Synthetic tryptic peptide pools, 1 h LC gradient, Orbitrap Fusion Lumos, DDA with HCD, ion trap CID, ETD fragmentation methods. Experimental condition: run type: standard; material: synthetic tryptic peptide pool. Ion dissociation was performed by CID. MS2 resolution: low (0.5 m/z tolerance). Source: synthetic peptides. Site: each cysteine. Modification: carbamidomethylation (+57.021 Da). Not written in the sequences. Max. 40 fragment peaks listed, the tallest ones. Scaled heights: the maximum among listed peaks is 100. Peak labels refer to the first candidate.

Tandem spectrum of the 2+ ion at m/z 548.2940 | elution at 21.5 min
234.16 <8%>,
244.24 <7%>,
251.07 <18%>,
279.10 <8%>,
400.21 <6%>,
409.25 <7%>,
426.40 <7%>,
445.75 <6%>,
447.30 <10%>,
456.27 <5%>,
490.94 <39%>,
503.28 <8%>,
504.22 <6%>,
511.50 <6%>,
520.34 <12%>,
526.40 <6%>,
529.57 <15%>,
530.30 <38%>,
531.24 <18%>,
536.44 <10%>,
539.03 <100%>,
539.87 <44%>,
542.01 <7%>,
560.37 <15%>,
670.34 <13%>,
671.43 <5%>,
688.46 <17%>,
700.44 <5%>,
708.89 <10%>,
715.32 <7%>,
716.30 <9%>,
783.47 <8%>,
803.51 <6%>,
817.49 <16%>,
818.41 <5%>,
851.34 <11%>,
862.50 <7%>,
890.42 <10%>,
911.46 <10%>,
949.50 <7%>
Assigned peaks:
- y2+ +SK, 234.16
- y4+ +NV, 447.30
- y5+ +L, 560.37
- y6+ +K, 688.46
- y7+ +E, 817.49
- y7++, 409.25
- y8++ +Y, 490.94
- b2+ +DY, 279.10
- b7+, 862.50
- b8+ +S, 949.50
- y7-H2O++, 400.21
- a2+, 251.07
- precursor-H2O++, 539.03
- y7+ isotope, 818.41
Interpretation: DYEKLNVSK
Certainty: 99%
PTMs: none; Theoretical neutral mass: 1094.5608 Da; Cleavages seen: 7 of 8; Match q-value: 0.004; Observed mass: 1094.573 Da; Residues the ladder does not order: N6-V7